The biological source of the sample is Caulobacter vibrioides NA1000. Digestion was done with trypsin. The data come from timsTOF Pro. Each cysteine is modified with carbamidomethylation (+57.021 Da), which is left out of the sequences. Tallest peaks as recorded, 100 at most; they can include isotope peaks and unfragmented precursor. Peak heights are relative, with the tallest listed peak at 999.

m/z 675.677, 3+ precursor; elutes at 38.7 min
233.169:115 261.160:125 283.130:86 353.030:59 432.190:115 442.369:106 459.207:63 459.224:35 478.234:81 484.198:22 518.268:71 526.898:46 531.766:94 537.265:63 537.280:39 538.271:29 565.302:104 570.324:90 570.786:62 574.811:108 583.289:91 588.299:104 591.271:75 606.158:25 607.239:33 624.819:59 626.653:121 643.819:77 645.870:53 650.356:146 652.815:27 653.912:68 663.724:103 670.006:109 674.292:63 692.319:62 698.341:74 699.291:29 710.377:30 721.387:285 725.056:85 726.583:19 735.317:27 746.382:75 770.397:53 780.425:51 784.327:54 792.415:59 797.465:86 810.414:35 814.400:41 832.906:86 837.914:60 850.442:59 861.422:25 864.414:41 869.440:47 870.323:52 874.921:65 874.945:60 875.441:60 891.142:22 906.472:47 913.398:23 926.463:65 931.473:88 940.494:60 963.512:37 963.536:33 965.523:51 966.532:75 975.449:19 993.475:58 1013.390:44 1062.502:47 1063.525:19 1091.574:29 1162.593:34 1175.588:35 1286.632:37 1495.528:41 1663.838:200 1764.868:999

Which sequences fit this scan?
FLTDEEKAQIEALGGFEK (confidence 99%)

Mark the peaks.
537.265 y5 | 650.356 y6 | 721.387 y7 | 850.442 y8 | 963.512 y9 | 1091.574 y10 | 1162.593 y11 | 710.377 y13++ | 1663.838 y15 | 1764.868 y16 | 626.653 y17+++ | 261.160 b2 | 735.317 b6 | 1062.502 b9 | 531.766 b9++ | 1175.588 b10 | 588.299 b10++ | 652.815 b11++ | 537.280 y10-H2O++ | 459.224 b4-H2O | 1286.632 b11-H2O | 643.819 b11-H2O++ | 233.169 a2 | 670.006 precursor-NH3+++ | 459.207 LTDE internal | 538.271 y5 iso1